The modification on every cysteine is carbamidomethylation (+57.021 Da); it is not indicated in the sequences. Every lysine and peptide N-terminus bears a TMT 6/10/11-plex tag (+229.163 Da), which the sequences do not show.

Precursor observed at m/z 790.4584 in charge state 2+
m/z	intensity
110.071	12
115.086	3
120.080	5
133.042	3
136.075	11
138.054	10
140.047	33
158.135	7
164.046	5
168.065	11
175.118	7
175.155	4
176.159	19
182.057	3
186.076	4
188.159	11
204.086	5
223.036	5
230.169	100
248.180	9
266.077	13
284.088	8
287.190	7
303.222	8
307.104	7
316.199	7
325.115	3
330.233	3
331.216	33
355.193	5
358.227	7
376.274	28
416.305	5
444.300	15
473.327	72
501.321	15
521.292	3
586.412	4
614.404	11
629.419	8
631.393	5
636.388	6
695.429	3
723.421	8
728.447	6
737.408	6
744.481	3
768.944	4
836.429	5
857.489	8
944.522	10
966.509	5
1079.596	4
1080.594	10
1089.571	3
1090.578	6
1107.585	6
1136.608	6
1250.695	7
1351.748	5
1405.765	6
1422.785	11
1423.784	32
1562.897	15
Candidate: TIGLNESYPK 0.99
Calculated monoisotopic mass: 1578.9023 Da | Mass error: -0.0 ppm | Intensity explained: 51% | Bonds covered: 9 of 9 | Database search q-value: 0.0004 | From protein: MARVEL domain-containing protein (NEMVEDRAFT_v1g232154, A7RRC6) | Taxon: Nematostella vectensis | Measured neutral mass: 1578.902 Da | Order not fixed by the main ion series: none
Fragment matches: y1 (376.274), y2 (473.327), y3 (636.388), y4 (723.421), y6 (966.509), y7 (1079.596), y8 (1136.608), b1 (331.216), b2 (444.300), b3 (501.321), b4 (614.404), b5 (728.447), b6 (857.489), b7 (944.522), b8 (1107.585), b8-18 (1089.571), a1 (303.222), a2 (416.305), a4 (586.412), Y immonium (136.075), whole tag (230.169)

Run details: Species sampled: Nematostella vectensis. The study defines the extracellular matrix proteome (matrisome) of the sea anemone Nematostella vectensis and how it changes across life stages. Decellularized mesoglea from planula larvae (3 dpf), primary polyps (10 dpf) and adults was analysed in biological triplicates by TMT9plex quantitative proteomics with high pH fractionation. Cleavage enzyme: trypsin. Instrument used: Q Exactive.